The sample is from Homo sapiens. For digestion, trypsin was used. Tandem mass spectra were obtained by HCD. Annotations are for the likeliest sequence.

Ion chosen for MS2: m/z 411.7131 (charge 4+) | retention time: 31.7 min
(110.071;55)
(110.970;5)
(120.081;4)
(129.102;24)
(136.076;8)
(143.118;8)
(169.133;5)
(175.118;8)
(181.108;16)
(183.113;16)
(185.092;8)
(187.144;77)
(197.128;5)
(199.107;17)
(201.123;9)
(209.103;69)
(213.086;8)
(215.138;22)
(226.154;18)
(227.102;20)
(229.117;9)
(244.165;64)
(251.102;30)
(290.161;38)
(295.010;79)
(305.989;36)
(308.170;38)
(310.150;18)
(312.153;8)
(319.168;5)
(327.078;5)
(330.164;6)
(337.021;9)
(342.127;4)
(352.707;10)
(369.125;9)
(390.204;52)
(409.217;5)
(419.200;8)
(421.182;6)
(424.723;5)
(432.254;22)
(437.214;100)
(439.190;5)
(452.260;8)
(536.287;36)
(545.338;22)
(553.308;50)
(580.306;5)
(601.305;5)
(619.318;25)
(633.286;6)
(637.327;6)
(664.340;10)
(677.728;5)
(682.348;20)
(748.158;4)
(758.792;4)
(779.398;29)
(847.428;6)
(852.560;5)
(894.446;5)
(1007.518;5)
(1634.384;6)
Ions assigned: 244.17 [y2]; 452.26 [y4]; 553.31 [y5]; 682.35 [y6]; 779.40 [y7]; 390.20 [y7++]; 1007.52 [y9]; 209.10 [b2]; 308.17 [b3]; 437.21 [b4]; 536.29 [b5]; 637.33 [b6]; 319.17 [b6++]; 129.10 [y1-H2O]; 226.15 [y2-H2O]; 664.34 [y6-H2O]; 290.16 [b3-H2O]; 419.20 [b4-H2O]; 619.32 [b6-H2O]; 847.43 [b8-H2O]; 181.11 [a2]; 409.22 [a4]; 183.11 [internal VT-H2O]; 185.09 [internal DP-CO]; 187.14 [internal TL-CO]; 197.13 [internal TL-H2O]; 199.11 [internal PE-CO]; 201.12 [internal VT]; 213.09 [internal DP]; 215.14 [internal TL]; 227.10 [internal PE]; 229.12 [internal VE]; 310.15 [internal TAH]; 312.15 [internal EVT-H2O]; 330.16 [internal EVT]; 342.13 [internal DPE]; 439.19 [internal ETAH]; 110.07 [Imm-H]
Top candidate: HAVEVTLDPETAHPK
Conf.: near certain
Other possibilities: none
Modified residues: none; Calculated monoisotopic mass: 1642.8315 Da; Precursor mass error: -5.0 ppm; Bond coverage: 10 of 14; Precursor neutral mass: 1642.823 Da; Order not fixed by the main ion series: H1-A2, L7-D8, A12-H13, P14-K15